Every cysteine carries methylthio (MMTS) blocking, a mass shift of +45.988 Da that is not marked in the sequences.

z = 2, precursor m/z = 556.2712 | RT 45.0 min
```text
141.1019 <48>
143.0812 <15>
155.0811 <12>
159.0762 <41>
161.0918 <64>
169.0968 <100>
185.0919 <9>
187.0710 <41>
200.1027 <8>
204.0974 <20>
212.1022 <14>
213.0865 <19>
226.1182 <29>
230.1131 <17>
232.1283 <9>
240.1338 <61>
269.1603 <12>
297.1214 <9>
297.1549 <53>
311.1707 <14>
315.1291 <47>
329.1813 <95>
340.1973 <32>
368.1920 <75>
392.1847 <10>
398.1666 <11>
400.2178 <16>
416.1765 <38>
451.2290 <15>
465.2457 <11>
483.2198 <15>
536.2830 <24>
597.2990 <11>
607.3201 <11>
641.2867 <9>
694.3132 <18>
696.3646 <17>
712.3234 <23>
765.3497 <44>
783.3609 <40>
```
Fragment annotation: 141.1019 = int(AP-CO) | 143.0812 = y_2-H2O | 155.0811 = int(PG) | 159.0762 = a_2 | 161.0918 = y_2 | 169.0968 = int(AP) | 187.0710 = b_2 | 200.1027 = int(AQ) | 212.1022 = int(QT-H2O) | 226.1182 = int(PGA) | 230.1131 = int(QT) | 232.1283 = y_3 | 240.1338 = int(AAP) | 297.1214 = b_3-H2O | 297.1549 = int(PGAA) | 311.1707 = y_4-H2O | 315.1291 = b_3 | 329.1813 = y_4 | 368.1920 = int(PGAAA) | 398.1666 = b_4-H2O | 400.2178 = y_5 | 416.1765 = b_4 | 465.2457 = int(PGAAAP) | 641.2867 = b_7 | 694.3132 = b_8-H2O | 696.3646 = y_9 | 712.3234 = b_8 | 765.3497 = b_9-H2O | 783.3609 = b_9
Proposed sequence: DAQTPGAAAPAAA
Est. probability: 0.99
Other candidates: -
Chemical formula: C46H74N14O18
Monoisotopic mass: 1110.5306 Da
Matched intensity: 85%
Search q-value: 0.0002
Observed mass: 1110.528 Da
Specificity: one end was not made by the enzyme
Residues the ladder does not order: D1-A2, P5-A7

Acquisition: Taxon: Marchantia polymorpha. Digestion: trypsin. The fragmentation method was HCD, and the measurements were made on Orbitrap Exploris 480.